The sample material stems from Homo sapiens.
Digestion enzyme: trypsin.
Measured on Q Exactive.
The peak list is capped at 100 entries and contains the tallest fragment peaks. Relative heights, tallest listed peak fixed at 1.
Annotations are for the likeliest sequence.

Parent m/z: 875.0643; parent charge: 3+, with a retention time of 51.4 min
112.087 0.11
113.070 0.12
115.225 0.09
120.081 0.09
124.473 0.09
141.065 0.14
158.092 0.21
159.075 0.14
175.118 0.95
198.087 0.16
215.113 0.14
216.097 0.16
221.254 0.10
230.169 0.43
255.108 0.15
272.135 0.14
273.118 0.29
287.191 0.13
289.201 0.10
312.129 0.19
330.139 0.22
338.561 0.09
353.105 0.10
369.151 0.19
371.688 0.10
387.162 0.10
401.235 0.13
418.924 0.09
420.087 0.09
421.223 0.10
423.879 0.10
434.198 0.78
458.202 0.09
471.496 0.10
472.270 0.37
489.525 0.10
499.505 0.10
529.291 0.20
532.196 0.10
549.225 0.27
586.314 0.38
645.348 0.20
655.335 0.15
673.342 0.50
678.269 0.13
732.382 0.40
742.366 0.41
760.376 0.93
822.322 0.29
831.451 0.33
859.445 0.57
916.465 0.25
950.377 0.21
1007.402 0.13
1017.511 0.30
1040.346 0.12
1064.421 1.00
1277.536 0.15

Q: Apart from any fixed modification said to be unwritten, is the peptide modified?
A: Yes, it carries a TMT 6/10/11-plex tag on the N-terminus.

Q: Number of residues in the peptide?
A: A total of 31 residues.

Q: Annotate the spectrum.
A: 175.118 y1 +R, 434.198 y4 +SGD, 549.225 y5 +D, 678.269 y6 +E, 822.322 y8 +GS, 950.377 y10 +GA, 1007.402 y11 +G, 1064.421 y12 +G, 1277.536 y15 +GGV, 287.191 b1 +[+229.1629]-G, 401.235 b3 +GG, 472.270 b4 +A, 529.291 b5 +G, 586.314 b6 +G, 673.342 b7 +S, 760.376 b8 +S, 859.445 b9 +V, 916.465 b10 +G, 1017.511 b11 +T, 158.092 y1-NH3, 272.135 y2-H2O, 273.118 y2-NH3, 330.139 y3-NH3, 532.196 y5-NH3, 655.335 b7-H2O, 742.366 b8-H2O, 645.348 a7, 732.382 a8, 831.451 a9, 141.065 internal GT-H2O, 159.075 internal GT, 198.087 internal GTG-H2O, 216.097 internal GTG, 112.087 imm. R-NH3, 230.169 tag ion

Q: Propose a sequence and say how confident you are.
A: [+229.1629]-GGGAGGSSVGTGGGGTGGVGGGAGSEDSGDR, probability 0.99